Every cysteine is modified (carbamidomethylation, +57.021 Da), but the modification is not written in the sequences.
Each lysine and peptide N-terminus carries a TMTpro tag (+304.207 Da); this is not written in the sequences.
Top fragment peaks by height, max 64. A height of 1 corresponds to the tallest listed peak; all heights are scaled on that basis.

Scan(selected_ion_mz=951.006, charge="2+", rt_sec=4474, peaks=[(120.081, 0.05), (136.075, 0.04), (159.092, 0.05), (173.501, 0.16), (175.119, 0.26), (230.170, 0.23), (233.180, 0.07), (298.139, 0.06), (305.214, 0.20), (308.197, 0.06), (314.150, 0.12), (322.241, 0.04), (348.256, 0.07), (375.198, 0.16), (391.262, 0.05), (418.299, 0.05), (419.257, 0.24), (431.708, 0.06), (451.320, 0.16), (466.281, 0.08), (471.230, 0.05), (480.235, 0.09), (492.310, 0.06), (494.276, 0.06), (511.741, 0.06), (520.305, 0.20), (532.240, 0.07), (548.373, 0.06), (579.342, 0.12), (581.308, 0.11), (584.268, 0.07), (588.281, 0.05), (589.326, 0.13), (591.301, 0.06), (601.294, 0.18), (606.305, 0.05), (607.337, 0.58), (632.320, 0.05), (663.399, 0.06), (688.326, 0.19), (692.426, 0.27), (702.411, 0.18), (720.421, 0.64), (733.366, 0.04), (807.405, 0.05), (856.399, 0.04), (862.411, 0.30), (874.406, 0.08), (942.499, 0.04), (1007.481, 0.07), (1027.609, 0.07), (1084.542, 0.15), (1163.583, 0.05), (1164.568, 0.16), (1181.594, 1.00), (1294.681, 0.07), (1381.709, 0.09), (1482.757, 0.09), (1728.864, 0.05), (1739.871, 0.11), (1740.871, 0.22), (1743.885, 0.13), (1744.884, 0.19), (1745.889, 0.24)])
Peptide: NTSLPPLWSPEAER
Assignment confidence: very strong, 99%
Also possible: none close
Calculated mass: 1900.0015 Da; Bonds covered: 10 of 13; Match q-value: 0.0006; Organism: Rattus norvegicus; Neutral mass: 1899.997 Da; Residues the ladder does not order: P6-L7, P10-E11, A12-E13
Peak annotations: 159.092 (imm W), 175.119 (y1), 298.139 (PEA internal), 305.214 (intact tag), 308.197 (LPP internal), 375.198 (y3), 391.262 (a1), 419.257 (b1), 492.310 (a2), 494.276 (PPLW internal), 520.305 (b2), 579.342 (a3), 581.308 (PPLWS internal), 584.268 (y5-NH3), 589.326 (b3-H2O), 591.301 (y10(2+)), 601.294 (y5), 607.337 (b3), 688.326 (y6), 692.426 (a4), 702.411 (b4-H2O), 720.421 (b4), 733.366 (y13-NH3(2+)), 856.399 (y7-H2O), 874.406 (y7), 942.499 (precursor-NH3(2+)), 1027.609 (b7), 1084.542 (y9), 1163.583 (y10-H2O), 1164.568 (y10-NH3), 1181.594 (y10), 1294.681 (y11), 1381.709 (y12), 1482.757 (y13)

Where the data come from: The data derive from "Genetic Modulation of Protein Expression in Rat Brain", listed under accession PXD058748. This sample is of Rattus norvegicus origin. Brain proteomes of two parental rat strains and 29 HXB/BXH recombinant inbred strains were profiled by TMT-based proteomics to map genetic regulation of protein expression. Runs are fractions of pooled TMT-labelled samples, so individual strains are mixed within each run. Sample conditions: material: whole brain. The proteins were cleaved with trypsin. How were the spectra acquired? On Orbitrap Fusion, using HCD.